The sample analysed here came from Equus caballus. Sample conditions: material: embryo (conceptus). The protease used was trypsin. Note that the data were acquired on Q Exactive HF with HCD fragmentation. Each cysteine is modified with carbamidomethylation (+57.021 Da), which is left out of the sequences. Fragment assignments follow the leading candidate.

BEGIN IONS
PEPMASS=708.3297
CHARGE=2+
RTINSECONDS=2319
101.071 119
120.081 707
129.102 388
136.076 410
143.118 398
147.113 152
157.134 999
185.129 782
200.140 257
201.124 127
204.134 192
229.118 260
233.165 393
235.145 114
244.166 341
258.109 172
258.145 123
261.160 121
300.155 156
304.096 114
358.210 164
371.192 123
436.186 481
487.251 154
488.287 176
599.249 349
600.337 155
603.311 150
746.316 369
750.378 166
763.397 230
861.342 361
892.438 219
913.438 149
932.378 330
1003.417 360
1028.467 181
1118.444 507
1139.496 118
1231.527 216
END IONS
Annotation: 147.11: y1 +K | 436.19: y3 +CE | 599.25: y4 +Y | 746.32: y5 +F | 861.34: y6 +D | 932.38: y7 +A | 1003.42: y8 +A | 1118.44: y9 +D | 1231.53: y10 +L | 185.13: b2 +AL | 129.10: y1-H2O | 258.15: y2-H2O | 157.13: a2 | 201.12: int LD-CO | 229.12: int LD | 258.11: int DAA | 300.16: int LDA | 371.19: int LDAA | 120.08: imm. F | 136.08: imm. Y
Top hit: ALLDAADFYCEK
Conf.: confident, 99%
Modifications: only the fixed ones | Molecular formula: C63H94N14O21S | Monoisotopic mass: 1414.6439 Da | Precursor mass error: +0.7 ppm | Bond coverage: 9 of 11 | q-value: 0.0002 | Protein's organism: Equus caballus | Observed mass: 1414.645 Da | Stretches of unproven order: A1-L2, C10-E11